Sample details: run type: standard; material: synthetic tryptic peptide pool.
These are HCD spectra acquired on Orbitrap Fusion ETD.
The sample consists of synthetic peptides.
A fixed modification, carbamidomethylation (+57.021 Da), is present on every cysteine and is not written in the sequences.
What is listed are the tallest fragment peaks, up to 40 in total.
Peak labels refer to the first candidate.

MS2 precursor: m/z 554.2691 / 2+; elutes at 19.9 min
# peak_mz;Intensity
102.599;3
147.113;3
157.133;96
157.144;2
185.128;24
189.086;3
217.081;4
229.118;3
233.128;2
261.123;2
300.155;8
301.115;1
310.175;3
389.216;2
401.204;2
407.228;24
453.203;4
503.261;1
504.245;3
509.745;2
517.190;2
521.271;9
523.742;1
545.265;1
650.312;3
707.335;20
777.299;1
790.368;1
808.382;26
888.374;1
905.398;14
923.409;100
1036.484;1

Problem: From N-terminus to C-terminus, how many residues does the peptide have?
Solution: 10 residues long.

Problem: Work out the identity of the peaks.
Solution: 147.113: y1; 310.175: y2; 407.228: y3; 521.271: y4; 650.312: y5; 707.335: y6; 808.382: y7; 923.409: y8; 1036.484: y9; 185.128: b2; 300.155: b3; 401.204: b4; 389.216: y3-H2O; 503.261: y4-H2O; 504.245: y4-NH3; 790.368: y7-H2O; 905.398: y8-H2O; 453.203: y8-H2O++; 509.745: y9-H2O++; 157.133: a2; 545.265: parent-H2O++; 189.086: int DT-CO; 217.081: int DT; 229.118: int ID; 233.128: int PY-CO; 261.123: int PY; 301.115: int GEN

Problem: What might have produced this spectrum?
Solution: {"AIDTGENPYK": "confident, 99%"}

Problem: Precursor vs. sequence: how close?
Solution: m/z (calc) = 554.2695; error = -0.7 ppm.

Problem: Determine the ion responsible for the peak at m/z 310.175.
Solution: The signal at m/z 310.175 corresponds to y2, namely the last 2 residues (YK), charge 1+.

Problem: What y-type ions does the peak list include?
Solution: y1, y2, y3, y4, y5, y6, y7, y8 and y9.

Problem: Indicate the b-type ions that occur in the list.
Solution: b2, b3 and b4.